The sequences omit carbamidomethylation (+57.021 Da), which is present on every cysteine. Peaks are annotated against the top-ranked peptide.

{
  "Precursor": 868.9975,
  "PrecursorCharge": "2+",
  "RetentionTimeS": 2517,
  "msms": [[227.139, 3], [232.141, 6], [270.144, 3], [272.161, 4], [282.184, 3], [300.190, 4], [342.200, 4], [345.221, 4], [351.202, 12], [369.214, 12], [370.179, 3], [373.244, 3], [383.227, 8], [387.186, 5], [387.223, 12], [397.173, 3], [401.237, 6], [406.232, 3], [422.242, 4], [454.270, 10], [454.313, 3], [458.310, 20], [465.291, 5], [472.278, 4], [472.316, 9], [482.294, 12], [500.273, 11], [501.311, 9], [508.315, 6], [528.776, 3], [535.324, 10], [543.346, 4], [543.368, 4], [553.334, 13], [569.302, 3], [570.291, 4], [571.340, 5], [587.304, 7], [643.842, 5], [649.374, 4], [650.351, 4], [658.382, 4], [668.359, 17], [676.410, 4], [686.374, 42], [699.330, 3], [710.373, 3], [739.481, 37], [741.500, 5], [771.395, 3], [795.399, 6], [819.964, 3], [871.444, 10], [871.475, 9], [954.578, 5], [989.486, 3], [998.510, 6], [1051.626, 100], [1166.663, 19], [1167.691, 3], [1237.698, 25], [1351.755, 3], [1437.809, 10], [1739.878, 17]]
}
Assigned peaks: [(232.14, "y2"), (272.16, "int. SLA"), (282.18, "b3-H2O"), (300.19, "b3"), (345.22, "y3"), (369.21, "b4-H2O"), (387.19, "int. SLAD"), (387.22, "b4"), (401.24, "int. SLSL"), (458.31, "y4"), (482.29, "b5-H2O"), (553.33, "b6-H2O"), (571.34, "b6"), (658.38, "a7"), (668.36, "b7-H2O"), (686.37, "b7"), (739.48, "y7"), (954.58, "y9"), (998.51, "b10"), (1051.63, "y10"), (1166.66, "y11"), (1237.70, "y12"), (1437.81, "y14")]
Ranking: {"VSLSLADPSQPAIILGR": "99%"}
Mods: none
Formula: C77H133N21O24
Theoretical neutral mass: 1735.9832 Da
Precursor mass error: -1.6 ppm
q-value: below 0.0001
From protein: histidine kinase (chvG, A0A0H3C4S8)
Residues: 401-417

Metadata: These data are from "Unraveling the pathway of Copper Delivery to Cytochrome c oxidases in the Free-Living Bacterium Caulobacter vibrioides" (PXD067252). Source organism: Caulobacter vibrioides NA1000. Proteins were cut into peptides with trypsin. The spectra were recorded on timsTOF Pro.